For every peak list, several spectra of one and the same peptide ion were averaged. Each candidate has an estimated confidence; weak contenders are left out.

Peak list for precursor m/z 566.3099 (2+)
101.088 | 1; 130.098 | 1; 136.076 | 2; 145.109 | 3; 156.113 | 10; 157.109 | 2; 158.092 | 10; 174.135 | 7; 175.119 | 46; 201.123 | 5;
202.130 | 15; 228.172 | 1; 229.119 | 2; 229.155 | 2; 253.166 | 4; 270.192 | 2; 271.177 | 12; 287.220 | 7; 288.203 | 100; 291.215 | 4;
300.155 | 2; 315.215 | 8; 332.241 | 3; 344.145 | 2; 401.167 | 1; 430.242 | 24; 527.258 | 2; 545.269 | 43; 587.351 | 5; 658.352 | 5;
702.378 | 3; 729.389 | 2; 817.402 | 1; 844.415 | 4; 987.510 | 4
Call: (itraq4)-GLDDIADIR (99%)
Modified residues: an iTRAQ 4-plex tag on the N-terminus | Monoisotopic mass: 1130.6053 Da | Explained intensity: 90% | Backbone bonds with an ion: 8 of 8 | From protein: Lipoxygenase 2, chloroplastic (LOX2, P38418) | Organism: Arabidopsis thaliana | Order not shown by the fragments: none
Interpreted peaks: 145.109: whole tag, 157.109: y1-H2O, 158.092: y1-NH3, 174.135: a1, 175.119: y1, 201.123: int LD-CO, 202.130: b1, 229.119: int LD, 270.192: y2-H2O, 271.177: y2-NH3, 287.220: a2, 288.203: y2, 300.155: int DIA, 315.215: b2, 344.145: int LDD, 430.242: b3, 527.258: b4-H2O, 545.269: b4, 587.351: y5, 658.352: b5, 702.378: y6, 729.389: b6, 817.402: y7, 844.415: b7

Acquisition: The sample was prepared from Arabidopsis thaliana. MS2 fragmentation method: HCD.